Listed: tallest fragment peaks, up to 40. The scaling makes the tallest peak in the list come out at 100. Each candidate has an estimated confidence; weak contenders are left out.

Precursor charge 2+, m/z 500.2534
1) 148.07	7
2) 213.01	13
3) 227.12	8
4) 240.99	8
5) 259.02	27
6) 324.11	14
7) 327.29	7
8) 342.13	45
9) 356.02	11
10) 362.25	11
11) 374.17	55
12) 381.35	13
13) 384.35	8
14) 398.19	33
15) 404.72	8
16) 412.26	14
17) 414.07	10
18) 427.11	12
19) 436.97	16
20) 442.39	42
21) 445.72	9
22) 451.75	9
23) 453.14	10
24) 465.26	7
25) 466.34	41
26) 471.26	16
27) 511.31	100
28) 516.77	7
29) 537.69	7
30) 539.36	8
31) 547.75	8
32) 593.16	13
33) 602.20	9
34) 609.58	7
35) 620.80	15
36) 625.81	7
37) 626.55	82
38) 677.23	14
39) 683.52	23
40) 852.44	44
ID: VALNIDPEE
Certainty: 0.99
Error: +0.2 ppm
Bond coverage: 4 of 8
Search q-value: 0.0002
Neutral mass: 998.492 Da
Order not fixed by the main ion series: V1-N4, P7-E8
Fragment matches:
* 148.07 = y1
* 259.02 = y2-H2O
* 374.17 = y3
* 398.19 = b4
* 471.26 = y4-H2O
* 511.31 = b5
* 602.20 = y5
* 852.44 = b8

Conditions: Source species: Schizosaccharomyces pombe OY26. Recorded for this sample: strain: oy26; material: whole cell lysate; extract: in-gel digest with GluC. The proteins underwent Glu-C digestion. Which instrument and fragmentation? LTQ Orbitrap Elite and CID. Fragments were measured at unit resolution, so match them within 0.5 m/z.